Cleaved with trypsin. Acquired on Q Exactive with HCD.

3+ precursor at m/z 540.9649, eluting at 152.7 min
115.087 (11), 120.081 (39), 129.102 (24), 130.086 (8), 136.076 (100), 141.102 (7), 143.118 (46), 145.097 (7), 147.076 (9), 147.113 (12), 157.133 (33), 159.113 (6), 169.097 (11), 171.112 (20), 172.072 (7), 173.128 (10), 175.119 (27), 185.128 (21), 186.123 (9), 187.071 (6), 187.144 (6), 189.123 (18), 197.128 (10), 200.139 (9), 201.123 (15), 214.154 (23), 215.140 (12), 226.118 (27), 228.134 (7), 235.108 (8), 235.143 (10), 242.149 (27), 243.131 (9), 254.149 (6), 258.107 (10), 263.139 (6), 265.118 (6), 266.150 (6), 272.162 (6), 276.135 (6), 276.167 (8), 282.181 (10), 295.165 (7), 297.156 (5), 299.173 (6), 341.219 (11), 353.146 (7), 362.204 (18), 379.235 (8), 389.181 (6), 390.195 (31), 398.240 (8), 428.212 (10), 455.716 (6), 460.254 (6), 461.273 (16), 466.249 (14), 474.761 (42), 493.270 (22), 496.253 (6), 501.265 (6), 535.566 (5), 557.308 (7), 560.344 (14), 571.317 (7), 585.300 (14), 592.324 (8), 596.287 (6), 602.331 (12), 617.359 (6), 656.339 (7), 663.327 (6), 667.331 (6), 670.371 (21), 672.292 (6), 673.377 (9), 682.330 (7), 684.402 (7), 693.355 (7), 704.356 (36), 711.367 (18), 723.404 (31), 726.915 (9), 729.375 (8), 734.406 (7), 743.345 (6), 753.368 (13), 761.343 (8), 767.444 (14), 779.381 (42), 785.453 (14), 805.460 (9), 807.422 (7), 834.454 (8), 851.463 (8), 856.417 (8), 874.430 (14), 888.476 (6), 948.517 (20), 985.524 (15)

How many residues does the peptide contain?
15 residues.

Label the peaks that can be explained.
120.081 (imm. F); 129.102 (y1-18); 130.086 (y1-17); 136.076 (imm. Y); 143.118 (a1); 147.113 (y1); 171.112 (b1); 214.154 (a2); 226.118 (int GAP); 228.134 (int AVG); 242.149 (b2); 272.162 (y5-17^2+); 276.135 (int FGA); 297.156 (int APQ); 341.219 (b3); 362.204 (y3); 389.181 (int PQY); 398.240 (b4); 461.273 (y4); 466.249 (y8-17^2+); 474.761 (y8^2+); 560.344 (y5); 602.331 (b6); 723.404 (y6); 851.463 (y7); 948.517 (y8)

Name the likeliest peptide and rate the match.
[+57.0215]-LAVGFGAPQYVVSQK
Assignment confidence: 85%
Close rivals: something unlisted (confidence 15%)

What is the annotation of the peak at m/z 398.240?
The peak at m/z 398.240 comes from b4, that is, the first 4 residues (LAVG), charge 1+.